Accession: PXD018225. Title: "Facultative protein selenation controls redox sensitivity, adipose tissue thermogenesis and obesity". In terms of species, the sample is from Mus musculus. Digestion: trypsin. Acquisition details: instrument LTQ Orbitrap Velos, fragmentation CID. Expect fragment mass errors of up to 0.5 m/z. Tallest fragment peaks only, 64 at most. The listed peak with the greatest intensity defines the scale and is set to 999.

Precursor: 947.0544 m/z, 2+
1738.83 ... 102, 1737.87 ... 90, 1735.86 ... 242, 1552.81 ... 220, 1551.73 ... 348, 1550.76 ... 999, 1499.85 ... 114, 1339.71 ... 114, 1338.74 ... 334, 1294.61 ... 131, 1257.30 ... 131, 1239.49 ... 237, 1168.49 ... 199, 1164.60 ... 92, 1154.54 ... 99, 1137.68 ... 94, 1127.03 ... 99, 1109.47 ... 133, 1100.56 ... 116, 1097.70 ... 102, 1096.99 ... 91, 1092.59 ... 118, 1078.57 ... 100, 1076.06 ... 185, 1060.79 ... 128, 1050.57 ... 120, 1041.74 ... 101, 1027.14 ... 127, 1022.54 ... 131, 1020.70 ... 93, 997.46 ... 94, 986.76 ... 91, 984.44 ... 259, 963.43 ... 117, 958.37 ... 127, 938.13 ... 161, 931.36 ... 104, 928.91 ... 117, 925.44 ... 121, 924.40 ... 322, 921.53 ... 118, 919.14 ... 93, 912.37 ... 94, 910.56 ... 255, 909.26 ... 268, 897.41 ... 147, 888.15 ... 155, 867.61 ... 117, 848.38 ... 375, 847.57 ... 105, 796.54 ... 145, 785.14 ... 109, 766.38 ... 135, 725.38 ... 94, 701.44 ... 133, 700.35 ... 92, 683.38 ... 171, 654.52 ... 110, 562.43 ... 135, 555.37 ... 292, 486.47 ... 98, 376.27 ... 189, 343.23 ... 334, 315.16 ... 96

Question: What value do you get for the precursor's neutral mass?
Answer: The expression (m/z − 1.00728) × 2 evaluates to 1892.094 Da.

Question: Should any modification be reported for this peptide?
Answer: Yes. Modification(s): a TMT 6/10/11-plex tag on the N-terminus and a TMT 6/10/11-plex tag on K14.

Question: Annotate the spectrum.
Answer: y1 at 376.27 | y3 at 562.43 | y5 at 766.38 | y6 at 897.41 | y7 at 984.44 | y8 at 1097.70 | y9 at 1168.49 | y10 at 1239.49 | y11 at 1338.74 | y13 at 1550.76 | b1 at 343.23 | b3 at 555.37 | b4 at 654.52 | b5 at 725.38 | b6 at 796.54 | b9-H2O at 1109.47 | b13-H2O at 1499.85 | a1 at 315.16 | precursor-H2O(2+) at 938.13 | y11 isotope at 1339.71 | y13 isotope at 1551.73

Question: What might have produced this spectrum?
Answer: [TMT6plex]-IPDVAALSMGFSVK[TMT6plex]
Match confidence: 99%

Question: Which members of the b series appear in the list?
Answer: b1, b3, b4, b5 and b6.

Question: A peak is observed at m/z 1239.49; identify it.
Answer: You are looking at y10 at m/z 1239.49, which corresponds to the last 10 residues (AALSMGFSVK), charge 1+.

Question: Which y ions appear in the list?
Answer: y1, y3, y5, y6, y7, y8, y9, y10, y11 and y13.

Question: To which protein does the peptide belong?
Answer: Renin receptor (Atp6ap2, Q9CYN9), residues 43 to 56.